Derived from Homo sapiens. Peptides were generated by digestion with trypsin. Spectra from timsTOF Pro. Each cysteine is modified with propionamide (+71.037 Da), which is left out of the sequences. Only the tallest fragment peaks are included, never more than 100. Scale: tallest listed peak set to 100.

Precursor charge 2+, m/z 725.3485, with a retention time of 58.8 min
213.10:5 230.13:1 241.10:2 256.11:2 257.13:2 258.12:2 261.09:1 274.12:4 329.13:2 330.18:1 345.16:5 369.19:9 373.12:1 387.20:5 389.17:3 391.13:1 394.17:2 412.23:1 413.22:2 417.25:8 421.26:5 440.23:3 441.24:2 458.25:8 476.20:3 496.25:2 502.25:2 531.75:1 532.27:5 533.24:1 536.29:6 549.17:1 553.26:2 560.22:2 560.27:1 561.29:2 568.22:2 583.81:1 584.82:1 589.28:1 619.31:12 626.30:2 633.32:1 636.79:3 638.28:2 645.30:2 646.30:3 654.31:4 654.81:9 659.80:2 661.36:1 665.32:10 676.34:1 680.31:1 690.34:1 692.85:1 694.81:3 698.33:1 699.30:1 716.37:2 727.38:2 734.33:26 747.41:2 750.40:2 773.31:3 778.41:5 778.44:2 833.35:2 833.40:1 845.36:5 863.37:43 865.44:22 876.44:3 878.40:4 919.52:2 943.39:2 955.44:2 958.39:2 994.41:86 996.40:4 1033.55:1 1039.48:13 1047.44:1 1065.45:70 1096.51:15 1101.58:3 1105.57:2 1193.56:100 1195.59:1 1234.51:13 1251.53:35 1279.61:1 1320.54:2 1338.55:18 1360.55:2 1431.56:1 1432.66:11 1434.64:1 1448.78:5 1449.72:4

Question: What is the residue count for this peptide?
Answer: It has 13 residues.

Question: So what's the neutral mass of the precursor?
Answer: It comes to 1448.682 Da, via (m/z − 1.00728) × 2.

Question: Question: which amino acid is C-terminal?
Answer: The residue is arginine (R).

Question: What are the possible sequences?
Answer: AANPGCSLEDFVR
Confidence: 99%
Other possibilities: n/a

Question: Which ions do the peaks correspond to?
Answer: 257.13: b3 | 329.13: internal PGC | 394.17: b5-NH3 | 421.26: y3 | 536.29: y4 | 568.22: b6-NH3 | 645.30: y11-H2O²⁺ | 654.31: y11²⁺ | 665.32: y5 | 778.41: y6 | 865.44: y7 | 1039.48: y8 | 1096.51: y9 | 1193.56: y10
Probable second peptide in the scan: ISWAMEDSDLER [z=2] - 387.20: b3 | 417.25: y3 | 532.27: y4 | 589.28: b5 | 619.31: y5 | 734.33: y6 | 833.35: b7 | 863.37: y7 | 994.41: y8 | 1065.45: y9 | 1251.53: y10